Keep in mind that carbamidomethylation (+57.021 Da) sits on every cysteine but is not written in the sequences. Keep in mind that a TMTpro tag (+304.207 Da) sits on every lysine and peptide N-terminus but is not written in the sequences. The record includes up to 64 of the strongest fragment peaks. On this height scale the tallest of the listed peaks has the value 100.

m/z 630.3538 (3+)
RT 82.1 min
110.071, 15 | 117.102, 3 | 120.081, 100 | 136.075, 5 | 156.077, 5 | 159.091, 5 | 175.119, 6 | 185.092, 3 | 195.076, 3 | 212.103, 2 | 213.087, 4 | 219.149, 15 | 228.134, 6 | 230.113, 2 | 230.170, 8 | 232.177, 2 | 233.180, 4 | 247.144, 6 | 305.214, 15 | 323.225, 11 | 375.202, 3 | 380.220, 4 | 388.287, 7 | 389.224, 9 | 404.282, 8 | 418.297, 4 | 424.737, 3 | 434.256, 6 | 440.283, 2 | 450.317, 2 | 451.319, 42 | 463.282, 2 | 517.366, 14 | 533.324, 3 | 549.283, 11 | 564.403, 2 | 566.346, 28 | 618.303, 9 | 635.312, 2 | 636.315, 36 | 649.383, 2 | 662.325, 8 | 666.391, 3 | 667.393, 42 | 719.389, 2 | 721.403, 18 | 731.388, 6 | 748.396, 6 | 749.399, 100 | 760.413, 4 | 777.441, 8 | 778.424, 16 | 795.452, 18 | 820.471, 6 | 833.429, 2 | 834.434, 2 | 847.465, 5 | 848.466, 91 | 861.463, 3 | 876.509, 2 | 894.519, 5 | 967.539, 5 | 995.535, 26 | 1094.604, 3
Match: EDSLVFVQTDK
Conf.: almost certain, 99%
Modified residues: only the fixed ones | Formula: C72[13C]14H139N15[15N]4O27 | Theoretical neutral mass: 1888.0439 Da | Precursor mass error: -2.3 ppm | Explained intensity: 80% | Protein: Alpha-2-macroglobulin (A2M, P01023) | Precursor neutral mass: 1888.040 Da | Stretches of unproven order: none
Peak annotations: 451.319 y(1), 566.346 y(2), 667.393 y(3), 795.452 y(4), 894.519 y(5), 434.256 b(1), 549.283 b(2), 636.315 b(3), 749.399 b(4), 848.466 b(5), 995.535 b(6), 1094.604 b(7), 649.383 y(3)-H2O, 777.441 y(4)-H2O, 778.424 y(4)-NH3, 389.224 y(4)-H2O++, 876.509 y(5)-H2O, 618.303 b(3)-H2O, 731.388 b(4)-H2O, 721.403 a(4), 820.471 a(5), 967.539 a(6), 212.103 internal QT-H2O, 219.149 internal VF-CO, 228.134 internal VQ, 230.113 internal QT, 247.144 internal VF, 375.202 internal FVQ, 120.081 Imm-F, 305.214 cleaved tag

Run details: Material from Homo sapiens was analysed. The proteins had been digested by trypsin. MS2 spectra: HCD, acquired on Orbitrap Exploris 480.